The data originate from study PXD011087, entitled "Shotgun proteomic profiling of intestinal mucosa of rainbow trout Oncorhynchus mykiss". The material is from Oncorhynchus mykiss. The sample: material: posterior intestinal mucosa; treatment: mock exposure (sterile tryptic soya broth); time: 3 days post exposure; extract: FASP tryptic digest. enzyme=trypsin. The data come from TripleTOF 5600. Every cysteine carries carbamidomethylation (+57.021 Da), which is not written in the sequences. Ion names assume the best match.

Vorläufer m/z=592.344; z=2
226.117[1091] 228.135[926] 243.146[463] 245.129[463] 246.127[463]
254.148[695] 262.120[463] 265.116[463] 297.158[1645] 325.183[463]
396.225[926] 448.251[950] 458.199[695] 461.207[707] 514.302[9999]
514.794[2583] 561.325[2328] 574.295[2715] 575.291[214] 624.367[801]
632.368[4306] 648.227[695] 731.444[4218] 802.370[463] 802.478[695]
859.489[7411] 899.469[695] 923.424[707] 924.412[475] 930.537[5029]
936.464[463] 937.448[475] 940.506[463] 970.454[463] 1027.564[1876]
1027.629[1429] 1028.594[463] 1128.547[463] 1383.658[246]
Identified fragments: y4 = 448.25, y5 = 561.33, y6 = 632.37, y7 = 731.44, y8 = 802.48, y9 = 859.49, y10 = 930.54, y11(2+) = 514.30, b3 = 254.15, b4 = 325.18, y2-17 = 245.13, internal-PAG = 226.12, internal-GAV = 228.14, internal-PAGAV = 396.23
ID: GVPAGAVALSVSR
Assignment confidence: very high
Also possible: none
Molecular formula: C51H90N16O16; Monoisotopic mass: 1182.6721 Da; Matched intensity: 66%; Bonds covered: 8 of 12; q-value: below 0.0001; Neutral mass: 1182.673 Da